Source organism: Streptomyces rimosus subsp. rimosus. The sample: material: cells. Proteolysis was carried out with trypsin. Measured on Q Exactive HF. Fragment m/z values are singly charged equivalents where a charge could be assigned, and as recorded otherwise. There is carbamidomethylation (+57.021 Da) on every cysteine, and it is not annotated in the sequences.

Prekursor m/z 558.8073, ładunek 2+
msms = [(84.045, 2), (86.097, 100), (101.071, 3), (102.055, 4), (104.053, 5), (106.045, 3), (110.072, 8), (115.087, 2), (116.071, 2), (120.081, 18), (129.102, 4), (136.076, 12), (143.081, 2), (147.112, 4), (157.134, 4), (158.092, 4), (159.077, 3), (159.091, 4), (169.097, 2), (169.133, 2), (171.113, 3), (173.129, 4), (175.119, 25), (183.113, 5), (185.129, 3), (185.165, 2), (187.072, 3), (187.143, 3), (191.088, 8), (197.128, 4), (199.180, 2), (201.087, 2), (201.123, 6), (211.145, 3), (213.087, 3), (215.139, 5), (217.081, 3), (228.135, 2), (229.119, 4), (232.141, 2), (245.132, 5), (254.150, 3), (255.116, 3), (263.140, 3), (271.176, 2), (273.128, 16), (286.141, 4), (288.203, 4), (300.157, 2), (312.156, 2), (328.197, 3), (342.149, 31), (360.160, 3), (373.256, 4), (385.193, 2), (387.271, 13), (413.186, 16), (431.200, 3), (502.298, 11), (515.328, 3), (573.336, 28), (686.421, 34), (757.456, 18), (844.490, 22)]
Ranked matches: {"IDAMIGDLLR": "99%"}
Modifications: none; Molecular formula: C48H85N13O15S; Monoisotopic mass: 1115.6009 Da; Precursor error: -0.7 ppm; Share of listed intensity explained: 49%; Backbone bonds with an ion: 6 of 9; Taxon: Streptomyces rimosus; Measured neutral mass: 1115.600 Da; Stretches of unproven order: I1-D2, G6-L8
Annotated peaks: 86.097: imm. L/I, 686.421: y6, 573.336: y5, 175.119: y1, 413.186: b4-H2O, 201.123: a2, 245.132: int MI, 104.053: imm. M, 229.119: b2, 286.141: int IGD, 158.092: y1-NH3, 288.203: y2, 159.077: int DA-CO, 171.113: int IG, 187.072: int DA, 431.200: b4, 271.176: y2-NH3, 300.157: b3